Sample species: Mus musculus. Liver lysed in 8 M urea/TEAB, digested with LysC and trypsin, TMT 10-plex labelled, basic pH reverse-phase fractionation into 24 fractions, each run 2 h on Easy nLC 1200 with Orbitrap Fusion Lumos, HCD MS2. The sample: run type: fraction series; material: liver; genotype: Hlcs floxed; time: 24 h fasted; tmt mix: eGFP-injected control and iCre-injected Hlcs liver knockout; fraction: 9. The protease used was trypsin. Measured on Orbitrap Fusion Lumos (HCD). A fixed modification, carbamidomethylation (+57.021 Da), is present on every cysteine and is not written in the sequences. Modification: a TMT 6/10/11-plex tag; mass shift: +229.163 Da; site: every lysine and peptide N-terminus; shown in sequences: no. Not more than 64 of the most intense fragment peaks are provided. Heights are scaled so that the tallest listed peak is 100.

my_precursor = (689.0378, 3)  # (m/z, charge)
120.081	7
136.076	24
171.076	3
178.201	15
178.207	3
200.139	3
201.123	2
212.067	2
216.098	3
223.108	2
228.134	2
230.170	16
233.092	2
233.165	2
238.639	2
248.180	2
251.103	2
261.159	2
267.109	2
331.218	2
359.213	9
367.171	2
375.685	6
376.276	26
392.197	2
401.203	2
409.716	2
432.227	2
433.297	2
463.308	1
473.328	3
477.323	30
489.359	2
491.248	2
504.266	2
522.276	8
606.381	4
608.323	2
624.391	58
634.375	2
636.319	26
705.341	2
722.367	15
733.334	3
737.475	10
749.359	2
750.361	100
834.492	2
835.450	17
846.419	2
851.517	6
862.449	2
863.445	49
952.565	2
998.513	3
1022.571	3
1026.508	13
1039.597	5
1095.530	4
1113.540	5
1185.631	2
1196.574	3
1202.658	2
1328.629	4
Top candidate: EYNNIYSTNIFTK (99%)
Mods: only the fixed ones
Elemental formula: C89[13C]8H147N19[15N]2O28
Monoisotopic mass: 2064.0934 Da
Error: -0.9 ppm
Backbone bonds with an ion: 12 of 12
Species: Mus musculus
Marked peaks: [(376.28, "y1"), (477.32, "y2"), (624.39, "y3"), (737.48, "y4"), (851.52, "y5"), (952.57, "y6"), (1039.60, "y7"), (1202.66, "y8"), (359.21, "b1"), (522.28, "b2"), (636.32, "b3"), (750.36, "b4"), (863.45, "b5"), (1026.51, "b6"), (1113.54, "b7"), (1328.63, "b9"), (606.38, "y3-18"), (834.49, "y5-17"), (1022.57, "y7-17"), (1185.63, "y8-17"), (504.27, "b2-18"), (733.33, "b4-17"), (846.42, "b5-17"), (1095.53, "b7-18"), (1196.57, "b8-18"), (331.22, "a1"), (608.32, "a3"), (722.37, "a4"), (835.45, "a5"), (998.51, "a6"), (200.14, "NI-28 internal"), (216.10, "TN internal"), (223.11, "YS-28 internal"), (228.13, "NI internal"), (233.09, "YS-18 internal"), (233.17, "IF-28 internal"), (251.10, "YS internal"), (261.16, "IF internal"), (120.08, "imm. F"), (136.08, "imm. Y"), (230.17, "cleaved tag")]